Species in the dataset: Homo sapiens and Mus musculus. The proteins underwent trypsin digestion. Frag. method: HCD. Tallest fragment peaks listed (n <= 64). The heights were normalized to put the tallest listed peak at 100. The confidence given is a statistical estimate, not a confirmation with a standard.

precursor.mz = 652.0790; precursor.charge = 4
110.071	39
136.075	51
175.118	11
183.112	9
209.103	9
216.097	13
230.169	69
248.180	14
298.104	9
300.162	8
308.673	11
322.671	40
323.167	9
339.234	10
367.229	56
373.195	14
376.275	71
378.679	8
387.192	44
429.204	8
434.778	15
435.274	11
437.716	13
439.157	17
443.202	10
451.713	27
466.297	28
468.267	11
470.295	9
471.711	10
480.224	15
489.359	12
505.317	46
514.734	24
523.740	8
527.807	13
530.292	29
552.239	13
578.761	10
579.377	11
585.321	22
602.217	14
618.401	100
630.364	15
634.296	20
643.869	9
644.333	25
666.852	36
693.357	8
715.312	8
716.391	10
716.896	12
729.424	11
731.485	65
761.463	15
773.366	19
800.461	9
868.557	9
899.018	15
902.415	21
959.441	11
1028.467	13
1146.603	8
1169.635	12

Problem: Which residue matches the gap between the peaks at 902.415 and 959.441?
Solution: They sit 57.026 apart, and that matches glycine (G) (residue mass 57.021).

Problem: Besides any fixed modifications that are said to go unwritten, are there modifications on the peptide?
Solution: The answer is yes: a TMT 6/10/11-plex tag on the N-terminus, deamidation on N11 and a TMT 6/10/11-plex tag on K18.

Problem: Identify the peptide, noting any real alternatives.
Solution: [TMT6plex]-HYNEEGSQVYN[Deamidated]DAHILEK[TMT6plex]
Estimated confidence: 99%
Next best: none close

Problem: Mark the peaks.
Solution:
| m/z | ion |
|---|---|
| 376.275 | y1 |
| 505.317 | y2 |
| 618.401 | y3 |
| 731.485 | y4 |
| 434.778 | y5^2 |
| 470.295 | y6^2 |
| 527.807 | y7^2 |
| 1169.635 | y8 |
| 585.321 | y8^2 |
| 666.852 | y9^2 |
| 716.391 | y10^2 |
| 367.229 | b1 |
| 530.292 | b2 |
| 644.333 | b3 |
| 322.671 | b3^2 |
| 387.192 | b4^2 |
| 902.415 | b5 |
| 451.713 | b5^2 |
| 959.441 | b6 |
| 480.224 | b6^2 |
| 523.740 | b7^2 |
| 378.679 | b4-17^2 |
| 443.202 | b5-17^2 |
| 471.711 | b6-17^2 |
| 1028.467 | b7-18 |
| 514.734 | b7-18^2 |
| 578.761 | b8-18^2 |
| 339.234 | a1 |
| 209.103 | AH internal |
| 216.097 | SQ internal |
| 435.274 | AHIL internal |
| 439.157 | N[Deamidated]DAH internal |
| 110.071 | imm H |
| 136.075 | imm Y |
| 230.169 | whole tag |
| 716.896 | y10^2 13C |

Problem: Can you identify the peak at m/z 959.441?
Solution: That's b6 at m/z 959.441, in other words the first 6 residues (HYNEEG), charge 1+.

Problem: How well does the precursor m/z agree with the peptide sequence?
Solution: The calculated m/z equals 652.0788; accordingly, the error equals +0.3 ppm.

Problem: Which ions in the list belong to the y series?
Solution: y1, y2, y3, y4, y5, y6, y7, y8, y9 and y10.

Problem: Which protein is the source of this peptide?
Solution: Protein polybromo-1 (PBRM1, Q86U86, Homo sapiens), residues 599 to 616 (not unique: other genes encoding it, 1).